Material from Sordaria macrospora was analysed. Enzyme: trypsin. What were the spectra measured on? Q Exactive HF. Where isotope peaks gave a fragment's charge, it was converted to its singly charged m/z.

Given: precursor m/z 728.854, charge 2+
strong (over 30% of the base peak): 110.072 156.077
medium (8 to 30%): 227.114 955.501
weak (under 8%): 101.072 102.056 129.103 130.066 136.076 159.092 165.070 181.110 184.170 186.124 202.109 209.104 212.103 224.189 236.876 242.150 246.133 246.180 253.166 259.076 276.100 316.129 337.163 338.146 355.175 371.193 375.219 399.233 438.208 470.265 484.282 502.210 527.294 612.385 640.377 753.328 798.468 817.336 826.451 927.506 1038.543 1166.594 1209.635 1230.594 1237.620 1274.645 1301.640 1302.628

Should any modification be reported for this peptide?
Yes. Modification list: oxidation on M8.

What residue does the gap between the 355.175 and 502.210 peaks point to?
The observed gap, 147.035, agrees with the residue mass of methionine (M) with oxidation, 147.035.

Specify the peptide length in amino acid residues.
11 residues.

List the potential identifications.
LREQIWEM[+15.9949]QAH
Confidence in the match: very high

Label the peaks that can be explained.
156.077 (y1), 227.114 (y2), 355.175 (y3), 502.210 (y4), 316.129 (y5^2), 817.336 (y6), 399.233 (b3), 527.294 (b4), 640.377 (b5), 826.451 (b6), 955.501 (b7), 1230.594 (b9), 1301.640 (b10), 209.104 (y2-18), 337.163 (y3-18), 338.146 (y3-17), 438.208 (y4-64), 753.328 (y6-64), 253.166 (b2-17), 1038.543 (b8-64), 1166.594 (b9-64), 612.385 (a5), 798.468 (a6), 927.506 (a7), 242.150 (internal QI), 276.100 (internal M[+15.9949]Q), 371.193 (internal EQI), 101.072 (Imm-Q), 102.056 (Imm-E), 110.072 (Imm-H), 159.092 (Imm-W)

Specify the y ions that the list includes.
y1, y2, y3, y4, y5 and y6.

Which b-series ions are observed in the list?
b3, b4, b5, b6, b7, b9 and b10.

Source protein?
Uncharacterized protein (SMACR_05559, A0A8S8ZTV1), residues 157 to 167.